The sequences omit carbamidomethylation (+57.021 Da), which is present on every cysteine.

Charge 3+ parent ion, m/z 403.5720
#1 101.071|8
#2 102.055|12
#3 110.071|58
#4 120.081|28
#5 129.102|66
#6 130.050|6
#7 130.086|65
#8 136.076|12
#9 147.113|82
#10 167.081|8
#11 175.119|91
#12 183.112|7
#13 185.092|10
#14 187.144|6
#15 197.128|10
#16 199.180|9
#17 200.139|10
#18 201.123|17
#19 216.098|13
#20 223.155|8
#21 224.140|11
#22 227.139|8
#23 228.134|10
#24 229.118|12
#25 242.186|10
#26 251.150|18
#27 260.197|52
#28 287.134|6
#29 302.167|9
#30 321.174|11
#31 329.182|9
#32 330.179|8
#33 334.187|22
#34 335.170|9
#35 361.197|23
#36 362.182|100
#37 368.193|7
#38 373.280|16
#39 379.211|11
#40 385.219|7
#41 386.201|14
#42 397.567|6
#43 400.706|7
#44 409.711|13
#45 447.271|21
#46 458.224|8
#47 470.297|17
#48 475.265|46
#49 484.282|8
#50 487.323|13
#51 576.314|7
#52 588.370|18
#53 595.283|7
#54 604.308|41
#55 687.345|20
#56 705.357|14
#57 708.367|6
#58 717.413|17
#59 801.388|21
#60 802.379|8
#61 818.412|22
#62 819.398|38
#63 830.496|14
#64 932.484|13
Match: QLHLETNILK (0.99)
PTMs: none; Formula: C54H93N15O16; Neutral mass: 1207.694 Da
Fragment matches:
#1 101.071|8 = a1
#2 102.055|12 = E immonium
#3 110.071|58 = H immonium
#4 120.081|28 = n/a
#5 129.102|66 = y1-H2O
#6 130.050|6 = n/a
#7 130.086|65 = y1-NH3
#8 136.076|12 = n/a
#9 147.113|82 = y1
#10 167.081|8 = n/a
#11 175.119|91 = n/a
#12 183.112|7 = n/a
#13 185.092|10 = n/a
#14 187.144|6 = y3²⁺
#15 197.128|10 = n/a
#16 199.180|9 = n/a
#17 200.139|10 = NI-CO internal
#18 201.123|17 = n/a
#19 216.098|13 = TN internal
#20 223.155|8 = LH-CO internal
#21 224.140|11 = b2-H2O
#22 227.139|8 = n/a
#23 228.134|10 = NI internal
#24 229.118|12 = n/a
#25 242.186|10 = y2-H2O
#26 251.150|18 = LH internal
#27 260.197|52 = y2
#28 287.134|6 = n/a
#29 302.167|9 = b5-H2O²⁺
#30 321.174|11 = n/a
#31 329.182|9 = TNI internal
#32 330.179|8 = n/a
#33 334.187|22 = n/a
#34 335.170|9 = n/a
#35 361.197|23 = b3-H2O
#36 362.182|100 = b3-NH3
#37 368.193|7 = n/a
#38 373.280|16 = y3
#39 379.211|11 = b3
#40 385.219|7 = n/a
#41 386.201|14 = n/a
#42 397.567|6 = p-H2O³⁺
#43 400.706|7 = n/a
#44 409.711|13 = b7-H2O²⁺
#45 447.271|21 = n/a
#46 458.224|8 = LETN internal
#47 470.297|17 = y4-NH3
#48 475.265|46 = n/a
#49 484.282|8 = y8²⁺
#50 487.323|13 = y4
#51 576.314|7 = n/a
#52 588.370|18 = y5
#53 595.283|7 = n/a
#54 604.308|41 = b5-NH3
#55 687.345|20 = n/a
#56 705.357|14 = b6-NH3
#57 708.367|6 = n/a
#58 717.413|17 = y6
#59 801.388|21 = n/a
#60 802.379|8 = n/a
#61 818.412|22 = b7-H2O
#62 819.398|38 = b7-NH3
#63 830.496|14 = y7
#64 932.484|13 = b8-NH3

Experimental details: Sample from Homo sapiens. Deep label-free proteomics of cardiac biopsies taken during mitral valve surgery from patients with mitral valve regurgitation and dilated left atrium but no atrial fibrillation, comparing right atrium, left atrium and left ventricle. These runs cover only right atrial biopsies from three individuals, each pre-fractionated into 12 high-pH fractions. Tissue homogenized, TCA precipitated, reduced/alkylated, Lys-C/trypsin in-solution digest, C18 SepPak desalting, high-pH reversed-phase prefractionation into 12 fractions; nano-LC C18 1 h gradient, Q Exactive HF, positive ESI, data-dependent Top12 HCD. Sample details: material: right atrium biopsy; clinical group: mitral valve regurgitation; fraction: 6. Proteins were cut into peptides with trypsin. These are HCD spectra.